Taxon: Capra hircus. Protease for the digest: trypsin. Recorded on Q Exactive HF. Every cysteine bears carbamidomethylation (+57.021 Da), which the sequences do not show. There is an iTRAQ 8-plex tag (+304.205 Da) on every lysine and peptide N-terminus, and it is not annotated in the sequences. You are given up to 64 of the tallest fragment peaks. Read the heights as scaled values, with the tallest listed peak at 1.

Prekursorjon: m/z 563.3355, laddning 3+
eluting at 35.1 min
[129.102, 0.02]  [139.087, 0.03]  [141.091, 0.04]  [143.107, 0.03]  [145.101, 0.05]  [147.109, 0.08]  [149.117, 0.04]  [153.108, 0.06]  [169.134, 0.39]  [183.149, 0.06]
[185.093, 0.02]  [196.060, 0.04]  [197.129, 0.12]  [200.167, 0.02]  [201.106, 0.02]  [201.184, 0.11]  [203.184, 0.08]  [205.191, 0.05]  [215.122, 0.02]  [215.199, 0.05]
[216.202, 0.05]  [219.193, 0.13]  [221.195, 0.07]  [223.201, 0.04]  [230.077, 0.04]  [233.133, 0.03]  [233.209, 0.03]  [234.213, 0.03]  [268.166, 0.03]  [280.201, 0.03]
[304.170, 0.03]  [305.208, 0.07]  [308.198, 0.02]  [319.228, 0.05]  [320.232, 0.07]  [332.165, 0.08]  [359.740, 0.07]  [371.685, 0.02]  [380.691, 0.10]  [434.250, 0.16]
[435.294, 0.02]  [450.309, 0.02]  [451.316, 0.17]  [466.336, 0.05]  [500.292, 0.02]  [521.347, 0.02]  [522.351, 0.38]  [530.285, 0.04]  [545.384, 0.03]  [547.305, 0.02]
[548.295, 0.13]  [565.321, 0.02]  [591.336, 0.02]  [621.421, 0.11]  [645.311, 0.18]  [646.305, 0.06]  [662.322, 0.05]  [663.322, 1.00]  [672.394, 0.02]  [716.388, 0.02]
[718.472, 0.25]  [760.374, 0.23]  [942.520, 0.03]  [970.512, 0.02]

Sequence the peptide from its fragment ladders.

The uncharged mass of the precursor at m/z 563.3355 (3+) is 1686.985 Da.

Reading from the C-terminal end, the y series starts at water plus a proton (19.018):
y1 451.316: +432.298 = K(+304.21)
y2 522.351: +71.035 = A
y3 621.421: +99.070 = V
y4 718.472: +97.051 = P
Remaining mass between the last y ion and MH+: 969.52 = unidentified residues

b series read N-terminus first; origin at a proton (1.007):
b1 434.250: +433.243 = E with the terminal +304.21
b2 548.295: +114.045 = N
b3 663.322: +115.027 = D
b4 760.374: +97.052 = P
b6 970.512: +210.138 = possibly L/I + P

Reading, N- to C-terminus: ENDP{210.138}PVAK (unresolved stretches are given as masses).

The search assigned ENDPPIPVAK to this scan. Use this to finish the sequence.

210.138 Da is PI, whose residues add up to 210.137.
Whole peptide: calculated 1686.977 Da, measured 1686.985.

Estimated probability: 0.90
Identified fragments: internal PV-CO 169.134, internal PV 197.129, internal ND 230.077, internal PVA 268.166, intact tag 305.208, y4(2+) 359.740, b1 434.250, y1 451.316, y2 522.351, b2-H2O 530.285, b2 548.295, y3 621.421, b3-H2O 645.311, b3 663.322, y4 718.472, b4 760.374, a6 942.520, b6 970.512